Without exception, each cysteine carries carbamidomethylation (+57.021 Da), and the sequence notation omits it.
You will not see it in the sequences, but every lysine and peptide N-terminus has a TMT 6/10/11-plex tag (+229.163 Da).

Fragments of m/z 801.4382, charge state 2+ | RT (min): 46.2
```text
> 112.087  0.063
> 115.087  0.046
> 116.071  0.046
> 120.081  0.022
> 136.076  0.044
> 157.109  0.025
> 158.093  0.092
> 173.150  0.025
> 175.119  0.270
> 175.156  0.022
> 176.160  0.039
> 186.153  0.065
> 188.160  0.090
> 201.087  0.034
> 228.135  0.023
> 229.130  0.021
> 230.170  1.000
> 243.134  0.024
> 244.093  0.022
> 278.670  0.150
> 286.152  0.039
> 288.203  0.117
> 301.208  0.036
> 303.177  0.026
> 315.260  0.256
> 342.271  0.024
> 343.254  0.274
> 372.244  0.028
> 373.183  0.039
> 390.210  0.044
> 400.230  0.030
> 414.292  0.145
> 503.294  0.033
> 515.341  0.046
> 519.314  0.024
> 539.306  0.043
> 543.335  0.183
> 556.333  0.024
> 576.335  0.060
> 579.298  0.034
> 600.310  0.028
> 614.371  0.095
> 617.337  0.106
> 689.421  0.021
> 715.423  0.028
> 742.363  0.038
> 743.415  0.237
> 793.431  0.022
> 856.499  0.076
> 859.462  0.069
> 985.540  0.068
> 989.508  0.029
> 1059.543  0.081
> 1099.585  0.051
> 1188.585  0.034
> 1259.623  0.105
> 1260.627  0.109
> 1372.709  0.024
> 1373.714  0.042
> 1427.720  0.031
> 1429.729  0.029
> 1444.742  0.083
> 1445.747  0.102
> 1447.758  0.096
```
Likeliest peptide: IAEAEIENLSGAR
P(correct): 0.99
Elemental formula: C65[13C]4H117N18[15N]O24 | Mass error: -0.3 ppm | Share of listed intensity explained: 72% | Backbone bonds with an ion: 11 of 12 | Source protein: Deubiquitinase OTUD6B (Otud6b, Q8K2H2) | Position in protein: 120-132 | Protein's organism: Mus musculus | Precursor neutral mass: 1600.862 Da
Assignments:
```text
> 112.087  0.063 imm. R-NH3
> 115.087  0.046 unassigned
> 116.071  0.046 unassigned
> 120.081  0.022 unassigned
> 136.076  0.044 unassigned
> 157.109  0.025 y1-H2O
> 158.093  0.092 y1-NH3
> 173.150  0.025 unassigned
> 175.119  0.270 y1
> 175.156  0.022 unassigned
> 176.160  0.039 unassigned
> 186.153  0.065 unassigned
> 188.160  0.090 unassigned
> 201.087  0.034 internal AE
> 228.135  0.023 internal NL
> 229.130  0.021 y2-NH3
> 230.170  1.000 intact tag
> 243.134  0.024 internal EI
> 244.093  0.022 internal EN
> 278.670  0.150 unassigned
> 286.152  0.039 y3-NH3
> 288.203  0.117 unassigned
> 301.208  0.036 unassigned
> 303.177  0.026 y3
> 315.260  0.256 a1
> 342.271  0.024 unassigned
> 343.254  0.274 b1
> 372.244  0.028 unassigned
> 373.183  0.039 y4-NH3
> 390.210  0.044 y4
> 400.230  0.030 unassigned
> 414.292  0.145 b2
> 503.294  0.033 y5
> 515.341  0.046 a3
> 519.314  0.024 unassigned
> 539.306  0.043 unassigned
> 543.335  0.183 b3
> 556.333  0.024 unassigned
> 576.335  0.060 unassigned
> 579.298  0.034 unassigned
> 600.310  0.028 y6-NH3
> 614.371  0.095 b4
> 617.337  0.106 y6
> 689.421  0.021 unassigned
> 715.423  0.028 a5
> 742.363  0.038 unassigned
> 743.415  0.237 b5
> 793.431  0.022 unassigned
> 856.499  0.076 b6
> 859.462  0.069 y8
> 985.540  0.068 b7
> 989.508  0.029 unassigned
> 1059.543  0.081 y10
> 1099.585  0.051 b8
> 1188.585  0.034 y11
> 1259.623  0.105 y12
> 1260.627  0.109 y12 13C
> 1372.709  0.024 unassigned
> 1373.714  0.042 unassigned
> 1427.720  0.031 unassigned
> 1429.729  0.029 unassigned
> 1444.742  0.083 unassigned
> 1445.747  0.102 unassigned
> 1447.758  0.096 unassigned
```

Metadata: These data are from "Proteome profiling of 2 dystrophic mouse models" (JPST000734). Source species: Mus musculus. Protein cleavage by trypsin. MS instrument: Q Exactive | fragmentation: HCD.